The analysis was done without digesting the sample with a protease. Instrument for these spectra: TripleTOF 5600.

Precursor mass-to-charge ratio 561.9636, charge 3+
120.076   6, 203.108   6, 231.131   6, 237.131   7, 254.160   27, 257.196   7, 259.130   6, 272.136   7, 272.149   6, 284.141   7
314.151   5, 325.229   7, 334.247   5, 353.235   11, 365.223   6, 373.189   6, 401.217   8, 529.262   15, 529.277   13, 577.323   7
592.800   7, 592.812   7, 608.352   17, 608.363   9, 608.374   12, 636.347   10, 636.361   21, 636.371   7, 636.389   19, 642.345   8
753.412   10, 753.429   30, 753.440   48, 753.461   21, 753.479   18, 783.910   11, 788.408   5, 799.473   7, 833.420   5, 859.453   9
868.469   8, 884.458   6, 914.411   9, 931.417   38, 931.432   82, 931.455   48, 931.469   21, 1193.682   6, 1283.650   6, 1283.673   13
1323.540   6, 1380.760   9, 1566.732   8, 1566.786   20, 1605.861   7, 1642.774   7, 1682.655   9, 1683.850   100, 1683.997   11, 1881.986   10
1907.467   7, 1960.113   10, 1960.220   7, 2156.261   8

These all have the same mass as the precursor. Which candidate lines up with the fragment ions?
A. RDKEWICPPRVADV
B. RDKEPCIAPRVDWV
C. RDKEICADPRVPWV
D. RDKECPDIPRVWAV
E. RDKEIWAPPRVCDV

RDKEICADPRVPWV, candidate C. Compare the matched b and y ions: 7 for A, 5 for B, 12 for C, 4 for D and 5 for E.

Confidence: 99%
Peak annotations:
mz,ion
272.136,b(2)
353.235,internal PRV
373.189,b(6)^2
401.217,y(3)
529.277,b(4)
592.800,b(10)^2
636.361,internal PRVPW
642.345,b(5)
753.440,y(6)
783.910,b(13)^2
868.469,y(7)
914.411,b(8)-NH3
931.432,b(8)
1283.650,b(11)
1566.786,b(13)
1683.850,p